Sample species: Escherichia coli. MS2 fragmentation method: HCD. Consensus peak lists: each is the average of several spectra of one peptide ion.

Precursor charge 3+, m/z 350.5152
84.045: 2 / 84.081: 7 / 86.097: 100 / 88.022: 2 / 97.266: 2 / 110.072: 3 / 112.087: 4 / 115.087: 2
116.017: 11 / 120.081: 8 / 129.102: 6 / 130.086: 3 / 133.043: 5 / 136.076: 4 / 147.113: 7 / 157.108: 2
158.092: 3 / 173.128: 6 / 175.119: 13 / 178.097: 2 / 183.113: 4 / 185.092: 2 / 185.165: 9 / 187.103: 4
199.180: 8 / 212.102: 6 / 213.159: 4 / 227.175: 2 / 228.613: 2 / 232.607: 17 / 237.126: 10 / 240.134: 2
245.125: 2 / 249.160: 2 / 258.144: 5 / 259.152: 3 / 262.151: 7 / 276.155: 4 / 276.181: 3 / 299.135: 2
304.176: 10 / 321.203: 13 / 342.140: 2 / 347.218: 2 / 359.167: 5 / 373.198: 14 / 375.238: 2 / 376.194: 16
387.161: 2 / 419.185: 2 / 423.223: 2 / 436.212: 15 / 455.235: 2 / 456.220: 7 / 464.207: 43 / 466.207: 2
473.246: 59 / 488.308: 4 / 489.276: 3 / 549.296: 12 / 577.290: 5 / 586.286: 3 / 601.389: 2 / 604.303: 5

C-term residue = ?
It is arginine (R).

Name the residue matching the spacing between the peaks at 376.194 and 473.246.
That is a gap of 97.052, so it matches proline (P) (residue mass 97.053).

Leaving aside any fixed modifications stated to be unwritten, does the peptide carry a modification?
Yes: carbamidomethylation on C3.

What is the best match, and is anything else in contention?
* RFC[+57.0215]LPNSR, probability 99%

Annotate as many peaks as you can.
86.097 immonium L/I; 112.087 immonium R-NH3; 120.081 immonium F; 133.043 immonium C(cam); 157.108 y1-H2O; 158.092 y1-NH3; 175.119 y1; 212.102 PN internal; 228.613 y4-NH3^2; 232.607 b3^2; 237.126 y4^2; 245.125 y2-NH3; 262.151 y2; 276.181 a2; 299.135 PNS internal; 304.176 b2; 359.167 y3-NH3; 376.194 y3; 436.212 a3; 455.235 y4-H2O; 456.220 y4-NH3; 464.207 b3; 473.246 y4; 549.296 a4; 577.290 b4

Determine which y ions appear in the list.
y1, y2, y3 and y4.